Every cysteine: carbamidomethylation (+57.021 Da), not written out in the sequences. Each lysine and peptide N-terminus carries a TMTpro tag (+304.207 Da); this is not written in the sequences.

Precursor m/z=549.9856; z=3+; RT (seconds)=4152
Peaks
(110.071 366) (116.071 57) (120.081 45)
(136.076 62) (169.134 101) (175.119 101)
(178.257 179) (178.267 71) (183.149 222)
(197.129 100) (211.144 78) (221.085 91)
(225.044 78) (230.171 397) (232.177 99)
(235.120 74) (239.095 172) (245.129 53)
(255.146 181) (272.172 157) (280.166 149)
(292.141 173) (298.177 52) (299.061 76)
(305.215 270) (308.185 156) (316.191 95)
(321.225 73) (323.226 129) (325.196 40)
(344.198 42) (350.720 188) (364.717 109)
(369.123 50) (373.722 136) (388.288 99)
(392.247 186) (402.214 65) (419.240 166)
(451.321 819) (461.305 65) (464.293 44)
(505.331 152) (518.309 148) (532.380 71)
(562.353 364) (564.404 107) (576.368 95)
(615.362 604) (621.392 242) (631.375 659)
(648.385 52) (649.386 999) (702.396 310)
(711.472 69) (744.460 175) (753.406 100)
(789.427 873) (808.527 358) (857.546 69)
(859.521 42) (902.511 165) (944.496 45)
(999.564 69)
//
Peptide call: SLGSPLSSPVFPR
Reliability: very high, 99%
Mods: only the fixed ones; Precursor error: +2.0 ppm; Intensity explained: 58%; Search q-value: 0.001; Protein: Desmin (Des, P31001); Peptide ends: one end was not made by the enzyme
Labelled peaks: 120.08 [Imm-F] | 169.13 [int PV-CO] | 175.12 [y1] | 183.15 [int PL-CO] | 197.13 [int PV] | 211.14 [int PL] | 245.13 [int FP] | 255.15 [y2-NH3] | 272.17 [y2] | 280.17 [int SPL-H2O] | 298.18 [int SPL] | 305.22 [cleaved tag] | 308.19 [y5++] | 344.20 [int PVF] | 392.25 [b1] | 402.21 [y3-NH3] | 419.24 [y3] | 505.33 [b2] | 518.31 [y4] | 562.35 [b3] | 615.36 [y5] | 621.39 [a4] | 631.38 [b4-H2O] | 649.39 [b4] | 702.40 [y6] | 789.43 [y7] | 859.52 [b6] | 902.51 [y8] | 999.56 [y9]

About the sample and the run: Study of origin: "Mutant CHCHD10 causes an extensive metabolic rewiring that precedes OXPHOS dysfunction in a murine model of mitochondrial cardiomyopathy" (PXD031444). Derived from Mus musculus. The sample: material: heart. The protease here was trypsin. Spectra were recorded on Orbitrap Fusion Lumos using HCD fragmentation.